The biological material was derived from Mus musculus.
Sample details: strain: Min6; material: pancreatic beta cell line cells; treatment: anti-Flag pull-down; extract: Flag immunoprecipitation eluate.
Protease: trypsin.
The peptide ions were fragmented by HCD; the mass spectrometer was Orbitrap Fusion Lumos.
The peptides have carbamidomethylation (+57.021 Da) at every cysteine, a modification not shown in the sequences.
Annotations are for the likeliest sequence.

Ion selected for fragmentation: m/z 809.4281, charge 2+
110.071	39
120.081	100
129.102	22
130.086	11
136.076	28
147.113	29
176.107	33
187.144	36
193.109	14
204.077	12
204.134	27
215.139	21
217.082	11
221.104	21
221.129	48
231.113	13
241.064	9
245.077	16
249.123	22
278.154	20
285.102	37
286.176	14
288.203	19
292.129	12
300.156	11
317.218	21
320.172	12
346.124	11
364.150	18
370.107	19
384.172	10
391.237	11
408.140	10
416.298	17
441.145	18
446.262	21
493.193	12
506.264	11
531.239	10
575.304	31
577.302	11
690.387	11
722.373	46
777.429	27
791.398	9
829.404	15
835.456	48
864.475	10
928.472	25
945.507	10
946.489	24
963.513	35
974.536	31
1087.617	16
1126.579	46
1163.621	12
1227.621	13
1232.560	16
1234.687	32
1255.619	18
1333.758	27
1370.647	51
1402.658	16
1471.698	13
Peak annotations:
147.113	y1 +K
278.154	y2 +M
391.237	y3 +I
506.264	y4 +D
577.302	y5 +A
690.387	y6 +L
974.536	y10
1087.617	y11 +L
1234.687	y12 +F
1333.758	y13 +V
285.102	b2 +HM(ox)
384.172	b3 +V
531.239	b4 +F
829.404	b8
928.472	b9 +V
1227.621	b12 +LAD
129.102	y1-H2O
130.086	y1-NH3
221.104	b2-CH4SO
320.172	b3-CH4SO
864.475	b9-CH4SO
1163.621	b12-CH4SO
777.429	parent-CH4SO(2+)
300.156	internal LAD
110.071	Imm-H
120.081	Imm-F
Match: HM(ox)VFLGGAVLADIMK
Assignment confidence: 0.99
Also possible: none in contention
Monoisotopic mass: 1616.8419 Da
Precursor mass error: -0.1 ppm
Bonds covered: 11 of 14
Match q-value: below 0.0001
Probably co-isolated: FTDEYQLFEELGK (2+, m/z 809.89): y2 204.134, b2 249.123, y3 317.218, b3 364.150, y4 446.262, b4 493.193, y5 575.304, y6 722.373, y7 835.456, y8 963.513, y9 1126.579, y10 1255.619, y11 1370.647, y12 1471.698